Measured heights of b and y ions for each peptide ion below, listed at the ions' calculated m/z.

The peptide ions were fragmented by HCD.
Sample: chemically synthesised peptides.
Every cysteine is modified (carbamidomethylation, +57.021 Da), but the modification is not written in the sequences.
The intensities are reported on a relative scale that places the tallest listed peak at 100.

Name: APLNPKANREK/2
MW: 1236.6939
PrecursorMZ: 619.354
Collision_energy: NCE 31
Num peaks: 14
147.113 12 y1
169.097 16 b2
282.181 12 b3
396.224 35 b4
421.746 10 y7 2+
478.767 26 y8 2+
535.309 12 y9 2+
546.299 13 y4
583.836 54 y10 2+
617.337 13 y5
745.432 6 y6
842.484 100 y7
956.527 23 y8
1069.611 13 y9

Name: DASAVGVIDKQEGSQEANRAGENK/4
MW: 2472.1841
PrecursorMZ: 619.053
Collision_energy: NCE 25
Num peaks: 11
147.113 14 y1
187.071 29 b2
345.140 7 b4
587.610 7 y16 3+
625.305 21 y17 3+
630.800 7 y12 2+
658.328 7 y18 3+
677.335 93 y19 3+
710.358 71 y20 3+
734.037 36 y21 3+
763.047 100 y22 3+

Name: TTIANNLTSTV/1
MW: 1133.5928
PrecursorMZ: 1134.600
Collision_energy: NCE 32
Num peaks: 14
203.103 24 b2
219.134 9 y2
306.166 5 y3
316.187 30 b3
387.224 42 b4
407.214 8 y4
501.267 26 b5
520.298 8 y5
615.310 77 b6
634.341 5 y6
728.394 100 b7
748.384 7 y7
819.421 7 y8
829.441 14 b8

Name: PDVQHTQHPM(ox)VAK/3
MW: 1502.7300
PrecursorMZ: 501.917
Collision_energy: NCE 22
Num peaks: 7
213.087 33 b2
472.223 33 b8 2+
532.769 33 y9 2+
561.307 33 y5
646.332 100 y11 2+
679.320 67 b12 2+
703.846 100 y12 2+